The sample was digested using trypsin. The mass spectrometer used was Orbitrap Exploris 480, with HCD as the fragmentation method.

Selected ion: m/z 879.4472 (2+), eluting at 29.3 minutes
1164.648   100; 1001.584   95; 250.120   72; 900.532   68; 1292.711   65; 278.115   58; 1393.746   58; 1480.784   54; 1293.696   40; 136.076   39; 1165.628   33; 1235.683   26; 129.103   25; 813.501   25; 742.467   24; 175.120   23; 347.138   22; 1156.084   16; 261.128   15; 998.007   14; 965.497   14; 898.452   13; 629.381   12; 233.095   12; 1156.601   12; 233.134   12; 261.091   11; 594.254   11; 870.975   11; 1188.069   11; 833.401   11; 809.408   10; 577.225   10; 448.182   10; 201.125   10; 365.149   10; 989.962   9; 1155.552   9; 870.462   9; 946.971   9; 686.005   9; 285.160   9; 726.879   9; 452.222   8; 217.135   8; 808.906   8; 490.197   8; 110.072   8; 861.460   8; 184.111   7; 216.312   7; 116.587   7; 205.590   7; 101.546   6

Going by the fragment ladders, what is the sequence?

Precursor (2+) at m/z 879.4472: neutral mass 1756.880 Da.

y-ion series, C-terminus onward, starting at 19.018 (water plus a proton):
y1 175.120: +156.102 = R
y 629.381: +454.261 = a stretch of undetermined residues
y 742.467: +113.086 = L/I
y 813.501: +71.034 = A
y 900.532: +87.031 = S
y 1001.584: +101.052 = T
y 1164.648: +163.064 = Y
y 1235.683: +71.035 = A
y 1292.711: +57.028 = G
y 1393.746: +101.035 = T
y 1480.784: +87.038 = S
Whole peptide (MH+) minus the last y ion: 277.10 = a gap that fits N + Y (order open)

b-ion series, N-terminus onward, starting at 1.007 (a proton):
b2 278.115: +277.108 = a gap that fits N + Y (order open)
b3 365.149: +87.034 = S
b 594.254: +229.105 = a gap that fits Q + T (order open)

The steps fix {277.108}STGAYTSAL{454.261}R, where a mass stands for residues that they leave open. Leu and Ile weigh the same, so both are written L.

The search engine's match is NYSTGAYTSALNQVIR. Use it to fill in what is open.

The gap of 277.108 is NY, calculated 277.106.
The gap of 454.261 is NQVI, calculated 454.254.
Peptide mass: 1756.874 Da (calculated).

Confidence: secure
Matched peaks:
mz,ion
175.120,y1
629.381,y5
742.467,y6
813.501,y7
900.532,y8
1001.584,y9
1164.648,y10
1235.683,y11
1292.711,y12
1393.746,y13
1480.784,y14
278.115,b2
365.149,b3
594.254,b6
261.091,b2-NH3
347.138,b3-H2O
448.182,b4-H2O
577.225,b6-NH3
250.120,a2
136.076,immonium Y